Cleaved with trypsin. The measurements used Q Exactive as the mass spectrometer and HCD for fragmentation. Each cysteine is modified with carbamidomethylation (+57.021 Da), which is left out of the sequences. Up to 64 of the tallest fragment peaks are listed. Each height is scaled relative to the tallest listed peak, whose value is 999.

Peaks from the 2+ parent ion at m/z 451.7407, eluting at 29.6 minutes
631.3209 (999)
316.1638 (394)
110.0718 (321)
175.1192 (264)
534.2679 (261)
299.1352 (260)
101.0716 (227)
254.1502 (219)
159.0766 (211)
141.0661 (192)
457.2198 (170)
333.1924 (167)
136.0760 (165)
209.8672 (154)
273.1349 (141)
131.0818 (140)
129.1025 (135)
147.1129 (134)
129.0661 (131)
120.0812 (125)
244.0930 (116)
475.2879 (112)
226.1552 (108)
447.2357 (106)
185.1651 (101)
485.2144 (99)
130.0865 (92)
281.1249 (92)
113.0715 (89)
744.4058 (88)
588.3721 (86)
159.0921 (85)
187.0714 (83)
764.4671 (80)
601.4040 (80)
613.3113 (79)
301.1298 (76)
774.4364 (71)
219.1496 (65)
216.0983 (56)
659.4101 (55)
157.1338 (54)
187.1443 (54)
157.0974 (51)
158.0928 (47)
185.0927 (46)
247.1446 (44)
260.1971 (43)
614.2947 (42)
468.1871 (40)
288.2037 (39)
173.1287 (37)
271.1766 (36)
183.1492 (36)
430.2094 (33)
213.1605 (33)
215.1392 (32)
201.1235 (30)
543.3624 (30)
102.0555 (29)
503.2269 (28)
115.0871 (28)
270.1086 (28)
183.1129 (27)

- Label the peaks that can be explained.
  y1 +K at 147.11 | y2 +W at 333.19 | y3 +N at 447.24 | y4 +S at 534.27 | y5 +P at 631.32 | y5++ at 316.16 | y6 +L at 744.41 | b2 +GT at 159.08 | y1-H2O at 129.10 | y1-NH3 at 130.09 | y3-NH3 at 430.21 | y5-H2O at 613.31 | y5-NH3 at 614.29 | b2-H2O at 141.07 | b3-H2O at 254.15 | a2 at 131.08 | int PS-CO at 157.10 | int PS at 185.09 | int TL-CO at 187.14 | int TL at 215.14 | int NW-CO at 273.13 | int PSN-H2O at 281.12 | int PSN at 299.14 | int NW at 301.13 | int PSNW at 485.21 | imm W at 159.09

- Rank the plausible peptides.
  * GTLPSNWK (0.99)
Likely co-fragmented peptide: GADALSQLK, 2+, precursor 451.75. Ions: b2 at 129.07 | b3 at 244.09 | y2 at 260.20 | y4 at 475.29 | y5 at 588.37 | y6 at 659.41 | y7 at 774.44